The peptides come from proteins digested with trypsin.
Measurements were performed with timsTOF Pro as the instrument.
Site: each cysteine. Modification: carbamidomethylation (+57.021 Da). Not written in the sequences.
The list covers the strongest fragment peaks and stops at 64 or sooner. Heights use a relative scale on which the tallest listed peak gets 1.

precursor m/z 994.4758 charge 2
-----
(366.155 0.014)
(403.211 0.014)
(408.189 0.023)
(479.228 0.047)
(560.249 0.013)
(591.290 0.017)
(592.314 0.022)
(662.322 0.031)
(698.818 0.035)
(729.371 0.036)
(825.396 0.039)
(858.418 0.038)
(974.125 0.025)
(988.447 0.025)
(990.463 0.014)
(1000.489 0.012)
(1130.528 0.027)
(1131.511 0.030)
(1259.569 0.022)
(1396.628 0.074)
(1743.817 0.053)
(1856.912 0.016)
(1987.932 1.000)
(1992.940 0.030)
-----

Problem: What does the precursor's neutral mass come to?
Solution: (m/z − 1.00728) × 2 = 1986.937 Da.

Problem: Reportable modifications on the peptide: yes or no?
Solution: No, there is none to report.

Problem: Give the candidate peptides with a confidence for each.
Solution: MLYALHEAAYYASTPMR (99%)

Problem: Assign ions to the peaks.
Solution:
- 403.211: y3
- 408.189: b3
- 479.228: b4
- 591.290: y5
- 592.314: b5
- 662.322: y6
- 698.818: y12++
- 729.371: b6
- 825.396: y7
- 858.418: b7
- 988.447: y8
- 1000.489: b9
- 1130.528: y10
- 1259.569: y11
- 1396.628: y12
- 1743.817: y15
- 1856.912: y16
- 1987.932: precursor

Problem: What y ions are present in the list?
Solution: y3, y5, y6, y7, y8, y10, y11, y12, y15 and y16.